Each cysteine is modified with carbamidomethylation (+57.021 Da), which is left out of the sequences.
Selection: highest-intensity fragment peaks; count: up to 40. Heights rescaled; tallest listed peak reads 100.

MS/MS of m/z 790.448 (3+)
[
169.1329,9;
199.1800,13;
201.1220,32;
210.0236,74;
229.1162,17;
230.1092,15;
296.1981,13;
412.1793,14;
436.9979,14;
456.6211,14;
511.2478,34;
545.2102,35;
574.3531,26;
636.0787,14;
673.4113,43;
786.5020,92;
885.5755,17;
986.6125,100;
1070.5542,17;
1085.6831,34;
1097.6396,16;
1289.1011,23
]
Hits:
#1 QATGAVLVTVDNDVTVLVTVVGAK (highly likely)
Modified residues: none | Matched intensity: 61% | Cleavages seen: 6 of 23 | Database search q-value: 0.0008 | Species: Pseudomonas putida | Residues whose order the peaks leave open: Q1-D13, T19-K24
Identified fragments:
[
169.1329,9 [?];
199.1800,13 [?];
201.1220,32 [y2-NH3];
210.0236,74 [?];
229.1162,17 [?];
230.1092,15 [internal ATG];
296.1981,13 [?];
412.1793,14 [b5-NH3];
436.9979,14 [?];
456.6211,14 [?];
511.2478,34 [b6-NH3];
545.2102,35 [?];
574.3531,26 [y6];
636.0787,14 [?];
673.4113,43 [y7];
786.5020,92 [y8];
885.5755,17 [y9];
986.6125,100 [y10];
1070.5542,17 [?];
1085.6831,34 [y11];
1097.6396,16 [?];
1289.1011,23 [?]
]

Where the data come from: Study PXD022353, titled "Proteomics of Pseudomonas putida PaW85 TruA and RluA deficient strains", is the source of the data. Source species: Pseudomonas putida KT2440. The sample: strain: PaW85 (KT2440 isogenic); material: whole cells; genotype: truA deletion; medium: M9 glucose + casamino acids; time: mid-log phase. Proteolysis was carried out with trypsin. Acquired on LTQ Orbitrap XL.